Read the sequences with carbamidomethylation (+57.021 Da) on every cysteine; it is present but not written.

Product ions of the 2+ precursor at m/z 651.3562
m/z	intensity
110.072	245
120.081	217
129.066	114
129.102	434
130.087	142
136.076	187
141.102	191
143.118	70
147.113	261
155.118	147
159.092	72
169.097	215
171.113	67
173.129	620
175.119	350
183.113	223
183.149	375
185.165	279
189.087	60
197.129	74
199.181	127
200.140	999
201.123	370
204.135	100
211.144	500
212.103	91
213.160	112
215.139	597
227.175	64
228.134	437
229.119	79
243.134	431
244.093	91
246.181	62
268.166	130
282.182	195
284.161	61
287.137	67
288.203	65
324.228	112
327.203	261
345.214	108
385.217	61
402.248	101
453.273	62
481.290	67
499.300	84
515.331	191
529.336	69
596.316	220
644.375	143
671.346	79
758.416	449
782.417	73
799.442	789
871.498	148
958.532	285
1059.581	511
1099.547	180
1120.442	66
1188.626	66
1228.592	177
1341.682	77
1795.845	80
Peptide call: LETSLNELNLR
Est. probability: 99%
Monoisotopic mass: 1300.6987 Da
Precursor error: -0.6 ppm
Matched intensity: 25%
Bonds covered: 10 of 10
Observed mass: 1300.698 Da
Stretches of unproven order: none
Matched peaks:
215.14,a2
1059.58,y9
758.42,y6
243.13,b2
175.12,y1
958.53,y8
515.33,y4
871.50,y7
644.38,y5
402.25,y3
1188.63,y10
288.20,y2
385.22,y3-NH3

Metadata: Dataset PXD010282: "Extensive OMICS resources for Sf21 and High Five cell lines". Organisms in this study: Spodoptera frugiperda and Trichoplusia ni. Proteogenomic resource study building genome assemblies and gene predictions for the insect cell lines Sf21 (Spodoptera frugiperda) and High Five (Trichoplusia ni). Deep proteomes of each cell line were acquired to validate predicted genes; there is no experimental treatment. Sample conditions: strain: Sf21; material: cells; extract: tryptic peptides, high pH reversed-phase prefractionated; method: MaxQuant Andromeda peak list, HCD FTMS. The peptides result from digestion with trypsin. Fragments with a clear isotope pattern were recalculated as singly charged ions.